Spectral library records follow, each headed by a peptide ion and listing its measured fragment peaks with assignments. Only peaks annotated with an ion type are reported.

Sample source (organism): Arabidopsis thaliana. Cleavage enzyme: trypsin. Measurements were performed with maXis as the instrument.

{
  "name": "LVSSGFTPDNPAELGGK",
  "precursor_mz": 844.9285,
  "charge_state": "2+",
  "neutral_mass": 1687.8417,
  "peakList": {"213.16": [9, "b_2"],"261.16": [6, "y_3"],"374.24": [17, "y_4"],"379.16": [8, "SSGF internal"],"499.26": [12, "y_10++"],"503.28": [9, "y_5"],"549.77": [8, "y_11++"],"591.31": [9, "b_6"],"671.38": [26, "y_7"],"674.35": [21, "b_7-H2O"],"692.37": [9, "b_7"],"997.49": [100, "y_10"],"1098.54": [33, "y_11"],"1245.61": [15, "y_12"],"1302.64": [11, "y_13"],"1389.66": [10, "y_14"],"1476.69": [18, "y_15"]}
}
Probability correct: 0.99

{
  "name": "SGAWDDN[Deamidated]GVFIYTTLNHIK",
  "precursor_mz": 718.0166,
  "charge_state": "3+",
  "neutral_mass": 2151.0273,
  "peakList": {"216.10": [11, "b_3"],"230.13": [8, "AW-CO internal"],"258.12": [10, "AW internal"],"260.20": [8, "y_2"],"302.11": [17, "WD internal"],"374.18": [29, "a_4"],"397.25": [14, "y_3"],"402.18": [32, "b_4"],"495.27": [16, "y_8++"],"511.30": [28, "y_4"],"517.20": [15, "b_5"],"624.38": [13, "y_5"],"646.32": [13, "y_16+++"],"712.34": [12, "p-NH3+++"],"725.43": [38, "y_6"],"760.91": [22, "y_13++"],"818.42": [32, "y_14++"],"826.48": [67, "y_7"],"875.94": [81, "y_15++"],"903.35": [19, "b_9"],"968.98": [13, "y_16++"],"969.48": [19, "y_16++ iso1"],"972.52": [10, "y_8-NH3"],"989.54": [100, "y_8"],"1032.41": [9, "b_10-H2O"],"1050.42": [16, "b_10"],"1102.63": [28, "y_9"],"1163.50": [13, "b_11"],"1249.69": [14, "y_10"],"1250.70": [22, "y_10 iso1"]}
}
Probability correct: 0.85